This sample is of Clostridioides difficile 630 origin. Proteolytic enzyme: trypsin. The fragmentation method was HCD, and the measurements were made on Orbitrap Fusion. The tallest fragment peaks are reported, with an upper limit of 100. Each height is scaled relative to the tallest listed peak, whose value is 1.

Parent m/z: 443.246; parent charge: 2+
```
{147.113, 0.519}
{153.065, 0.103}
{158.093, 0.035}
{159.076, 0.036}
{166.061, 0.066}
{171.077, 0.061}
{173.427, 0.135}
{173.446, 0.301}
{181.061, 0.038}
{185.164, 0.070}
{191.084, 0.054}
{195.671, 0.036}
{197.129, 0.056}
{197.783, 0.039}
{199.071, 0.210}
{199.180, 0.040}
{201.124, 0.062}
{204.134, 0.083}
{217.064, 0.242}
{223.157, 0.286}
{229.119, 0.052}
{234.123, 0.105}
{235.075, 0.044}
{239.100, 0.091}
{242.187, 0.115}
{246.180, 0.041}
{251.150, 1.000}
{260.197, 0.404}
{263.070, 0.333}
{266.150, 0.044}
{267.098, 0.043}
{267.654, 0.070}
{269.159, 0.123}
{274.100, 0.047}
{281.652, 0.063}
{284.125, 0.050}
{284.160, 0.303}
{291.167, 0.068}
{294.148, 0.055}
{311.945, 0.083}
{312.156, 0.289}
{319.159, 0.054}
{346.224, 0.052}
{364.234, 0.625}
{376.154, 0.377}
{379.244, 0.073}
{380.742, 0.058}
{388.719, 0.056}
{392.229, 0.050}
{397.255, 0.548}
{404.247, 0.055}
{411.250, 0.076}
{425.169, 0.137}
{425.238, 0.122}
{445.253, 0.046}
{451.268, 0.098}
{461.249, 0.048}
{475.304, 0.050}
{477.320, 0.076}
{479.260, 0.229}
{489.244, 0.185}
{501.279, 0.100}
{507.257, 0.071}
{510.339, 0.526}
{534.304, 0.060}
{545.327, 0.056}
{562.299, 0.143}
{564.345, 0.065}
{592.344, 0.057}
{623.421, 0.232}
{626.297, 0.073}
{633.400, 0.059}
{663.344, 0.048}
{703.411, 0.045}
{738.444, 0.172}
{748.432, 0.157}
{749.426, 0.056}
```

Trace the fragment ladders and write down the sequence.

Precursor record: m/z 443.246 | charge 2+ | neutral mass 884.477 Da.

y ladder (C-terminus first), start = water + proton (19.018):
y1 147.113: +128.095 = K
y2 260.197: +113.084 = L/I
y3 397.255: +137.058 = H
y4 510.339: +113.084 = L/I
y5 623.421: +113.082 = L/I
y6 738.444: +115.023 = D
Taking the last y ion from MH+ leaves 147.04 = M(+15.99)

Starting from a proton (1.007), the b series reads from the N-terminus:
b2 263.070: +262.063 = a gap that may be D + M(+15.99), or M + M (this step gives no order)
b3 376.154: +113.084 = L/I
b5 626.297: +250.143 = a gap that may be H + L/I (this step gives no order)
MH+ - H2O - last b ion: 241.18 = a gap that may be K + L/I (this step gives no order)

The matched peptide is M(ox)DLLHLK, calculated mass 884.479 Da. These steps cannot tell L from I.

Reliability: firm, 99%
Peak assignments: y1 at 147.113, y2 at 260.197, y3 at 397.255, y4 at 510.339, y5 at 623.421, y6 at 738.444, b2 at 263.070, b3 at 376.154, b5 at 626.297, y2-H2O at 242.187, y3-H2O at 379.244, b2-CH4SO at 199.071, b3-CH4SO at 312.156, b4-CH4SO at 425.238, b5-CH4SO at 562.299, a2 at 235.075, prec-CH4SO++ at 411.250, LLH internal at 364.234, LLHL internal at 477.320, DLLH internal at 479.260